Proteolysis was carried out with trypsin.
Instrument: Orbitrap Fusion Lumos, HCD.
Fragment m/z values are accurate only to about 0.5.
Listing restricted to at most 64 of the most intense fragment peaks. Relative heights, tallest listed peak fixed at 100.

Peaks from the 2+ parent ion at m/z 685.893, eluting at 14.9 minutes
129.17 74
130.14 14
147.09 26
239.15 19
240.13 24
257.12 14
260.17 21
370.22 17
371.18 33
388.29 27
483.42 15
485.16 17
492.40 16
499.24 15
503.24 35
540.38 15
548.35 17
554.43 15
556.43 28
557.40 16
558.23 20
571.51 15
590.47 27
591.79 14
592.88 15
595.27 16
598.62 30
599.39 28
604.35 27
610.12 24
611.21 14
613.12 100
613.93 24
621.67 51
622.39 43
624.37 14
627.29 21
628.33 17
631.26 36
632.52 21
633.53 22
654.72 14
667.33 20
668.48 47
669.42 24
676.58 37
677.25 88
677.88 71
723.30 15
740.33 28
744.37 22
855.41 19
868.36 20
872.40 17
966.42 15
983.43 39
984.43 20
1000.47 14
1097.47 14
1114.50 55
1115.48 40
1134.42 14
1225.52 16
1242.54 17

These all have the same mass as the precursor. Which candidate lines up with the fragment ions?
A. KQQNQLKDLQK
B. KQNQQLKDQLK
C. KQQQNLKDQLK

B fits best.

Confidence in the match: confident, 99%
Ions assigned:
- 147.09: y1
- 260.17: y2
- 388.29: y3
- 503.24: y4
- 631.26: y5
- 744.37: y6
- 872.40: y7
- 1000.47: y8
- 1114.50: y9
- 1242.54: y10
- 621.67: y10^2+
- 257.12: b2
- 371.18: b3
- 499.24: b4
- 627.29: b5
- 740.33: b6
- 868.36: b7
- 983.43: b8
- 556.43: b9^2+
- 370.22: y3-H2O
- 855.41: y7-NH3
- 239.15: b2-H2O
- 240.13: b2-NH3
- 723.30: b6-NH3
- 966.42: b8-NH3
- 677.25: precursor-H2O^2+
- 984.43: b8 isotope
- 1115.48: y9 isotope